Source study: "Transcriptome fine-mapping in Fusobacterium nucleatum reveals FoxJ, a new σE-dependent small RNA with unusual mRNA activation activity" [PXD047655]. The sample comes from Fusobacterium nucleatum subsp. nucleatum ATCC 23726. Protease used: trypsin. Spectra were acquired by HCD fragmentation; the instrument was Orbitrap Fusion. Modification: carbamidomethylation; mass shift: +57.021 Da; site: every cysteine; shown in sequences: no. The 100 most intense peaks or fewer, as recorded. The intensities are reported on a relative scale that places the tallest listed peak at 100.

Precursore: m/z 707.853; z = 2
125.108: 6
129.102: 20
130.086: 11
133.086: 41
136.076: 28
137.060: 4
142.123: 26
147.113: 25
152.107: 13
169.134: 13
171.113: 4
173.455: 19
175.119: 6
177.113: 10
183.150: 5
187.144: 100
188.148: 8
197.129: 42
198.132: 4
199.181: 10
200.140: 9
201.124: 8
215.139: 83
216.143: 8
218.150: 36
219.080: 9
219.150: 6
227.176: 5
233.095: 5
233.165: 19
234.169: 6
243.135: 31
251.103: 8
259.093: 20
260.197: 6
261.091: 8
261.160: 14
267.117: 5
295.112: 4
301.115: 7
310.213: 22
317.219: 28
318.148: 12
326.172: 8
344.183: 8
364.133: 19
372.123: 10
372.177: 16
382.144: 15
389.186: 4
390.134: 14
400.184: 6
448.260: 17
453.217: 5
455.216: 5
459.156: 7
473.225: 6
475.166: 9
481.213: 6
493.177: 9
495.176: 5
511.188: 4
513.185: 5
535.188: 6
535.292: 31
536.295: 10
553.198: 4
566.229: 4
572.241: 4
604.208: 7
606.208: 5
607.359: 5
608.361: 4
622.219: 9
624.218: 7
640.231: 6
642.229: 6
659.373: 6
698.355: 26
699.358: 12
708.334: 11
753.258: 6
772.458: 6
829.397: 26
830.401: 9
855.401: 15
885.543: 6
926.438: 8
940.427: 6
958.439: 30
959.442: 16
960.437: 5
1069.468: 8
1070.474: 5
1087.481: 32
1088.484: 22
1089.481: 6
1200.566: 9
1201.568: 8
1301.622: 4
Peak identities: 129.102 is y1-H2O; 130.086 is y1-NH3; 136.076 is Y immonium; 147.113 is y1; 171.113 is internal VA; 187.144 is a2; 188.148 is a2 isotope; 197.129 is b2-H2O; 198.132 is b2-H2O isotope; 200.140 is y2-H2O; 201.124 is y2-NH3; 215.139 is b2; 216.143 is b2 isotope; 218.150 is y2; 219.080 is internal SM; 233.095 is internal EM-CO; 243.135 is internal IE; 251.103 is internal YS; 259.093 is internal EE; 261.091 is internal EM; 267.117 is internal MY-CO; 295.112 is internal MY; 310.213 is b3-H2O; 317.219 is y3; 318.148 is internal SMV; 326.172 is internal TIE-H2O; 344.183 is internal TIE; 364.133 is internal MYS-H2O; 372.123 is internal EEM-H2O; 372.177 is internal IEE; 382.144 is internal MYS; 389.186 is internal SMVA; 390.134 is internal EEM; 448.260 is y4; 473.225 is internal TIEE; 481.213 is internal YSMV; 511.188 is internal EMYS; 513.185 is internal MYSM; 535.292 is y5; 536.295 is y5 isotope; 553.198 is internal EEMY; 698.355 is y6; 699.358 is y6 isotope; 829.397 is y7; 830.401 is y7 isotope; 940.427 is y8-H2O; 958.439 is y8; 959.442 is y8 isotope; 960.437 is y8 2nd isotope; 1069.468 is y9-H2O; 1070.474 is y9-H2O isotope; 1087.481 is y9; 1088.484 is y9 isotope; 1089.481 is y9 2nd isotope; 1200.566 is y10; 1201.568 is y10 isotope; 1301.622 is y11
Peptide: LTIEEMYSMVAK
Probability: 0.70
Not ruled out: LTLEEMYSMVAK - 0.25
Neutral mass: 1413.691 Da